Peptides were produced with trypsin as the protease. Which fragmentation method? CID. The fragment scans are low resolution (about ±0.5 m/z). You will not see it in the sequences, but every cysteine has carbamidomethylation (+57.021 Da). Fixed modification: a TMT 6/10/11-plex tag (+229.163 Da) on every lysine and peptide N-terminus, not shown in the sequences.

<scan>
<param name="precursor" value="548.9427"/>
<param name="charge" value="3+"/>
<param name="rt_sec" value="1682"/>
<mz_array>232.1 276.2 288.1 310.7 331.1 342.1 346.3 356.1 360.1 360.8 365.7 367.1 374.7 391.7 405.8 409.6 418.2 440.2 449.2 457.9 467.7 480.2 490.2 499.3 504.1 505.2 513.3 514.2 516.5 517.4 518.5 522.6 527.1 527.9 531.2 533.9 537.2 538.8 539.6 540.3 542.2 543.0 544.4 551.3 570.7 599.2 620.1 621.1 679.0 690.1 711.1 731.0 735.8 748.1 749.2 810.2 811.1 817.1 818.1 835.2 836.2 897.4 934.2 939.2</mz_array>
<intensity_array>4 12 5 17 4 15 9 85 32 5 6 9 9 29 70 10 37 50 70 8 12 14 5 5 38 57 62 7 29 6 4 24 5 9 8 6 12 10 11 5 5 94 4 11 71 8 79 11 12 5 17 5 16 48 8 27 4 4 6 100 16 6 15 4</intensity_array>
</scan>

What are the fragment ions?
288.1 [y2], 505.2 [y4], 620.1 [y5], 310.7 [y5^2], 748.1 [y6], 374.7 [y6^2], 835.2 [y7], 418.2 [y7^2], 934.2 [y8], 467.7 [y8^2], 367.1 [b1], 480.2 [b2], 551.3 [b3], 276.2 [b3^2], 711.1 [b4], 356.1 [b4^2], 810.2 [b5], 405.8 [b5^2], 897.4 [b6], 449.2 [b6^2], 513.3 [b7^2], 570.7 [b8^2], 599.2 [b9^2], 679.0 [b10^2], 735.8 [b11^2], 817.1 [y7-18], 440.2 [b6-18^2], 504.1 [b7-18^2], 543.0 [precursor-18^3], 621.1 [y5 13C], 749.2 [y6 13C], 811.1 [b5 13C], 836.2 [y7 13C]

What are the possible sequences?
HLACVSQDGCLR
Posterior probability: 99%
Lower-ranked matches: -

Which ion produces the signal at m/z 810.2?
What appears at m/z 810.2 is b5, namely the first 5 residues (HLACV), charge 1+.

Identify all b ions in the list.
b1, b2, b3, b4, b5, b6, b7, b8, b9, b10 and b11.